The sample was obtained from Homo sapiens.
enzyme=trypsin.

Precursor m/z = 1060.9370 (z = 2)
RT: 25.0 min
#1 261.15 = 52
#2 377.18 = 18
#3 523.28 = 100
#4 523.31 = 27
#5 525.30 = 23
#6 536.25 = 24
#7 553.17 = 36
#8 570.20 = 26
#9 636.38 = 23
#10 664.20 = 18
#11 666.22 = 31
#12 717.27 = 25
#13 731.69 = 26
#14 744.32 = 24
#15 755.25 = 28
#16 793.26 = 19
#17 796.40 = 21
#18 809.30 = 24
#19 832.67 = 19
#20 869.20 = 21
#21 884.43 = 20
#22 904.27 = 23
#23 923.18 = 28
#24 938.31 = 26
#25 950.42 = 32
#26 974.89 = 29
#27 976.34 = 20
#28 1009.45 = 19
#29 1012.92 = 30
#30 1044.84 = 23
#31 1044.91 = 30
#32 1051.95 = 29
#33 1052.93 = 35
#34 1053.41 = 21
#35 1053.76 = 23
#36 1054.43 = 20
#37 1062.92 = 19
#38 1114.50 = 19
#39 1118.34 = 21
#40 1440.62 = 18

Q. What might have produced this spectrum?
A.
- NC(cam)DYQQEADNSC(cam)IYVNK | 99%

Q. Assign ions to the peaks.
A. 261.15: y2 | 377.18: int. YVN | 523.28: y4 | 536.25: int. C(cam)IYV | 553.17: b4 | 636.38: y5 | 664.20: b5-NH3 | 796.40: y6 | 809.30: b6 | 938.31: b7 | 1051.95: precursor-H2O++ | 1440.62: y12

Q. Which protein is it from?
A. DNA-directed RNA polymerase II subunit RPB9 (POLR2I, P36954), residues 41 to 57.

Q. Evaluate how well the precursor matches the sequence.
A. The deviation from the calculated m/z of 1060.9360 is +0.9 ppm.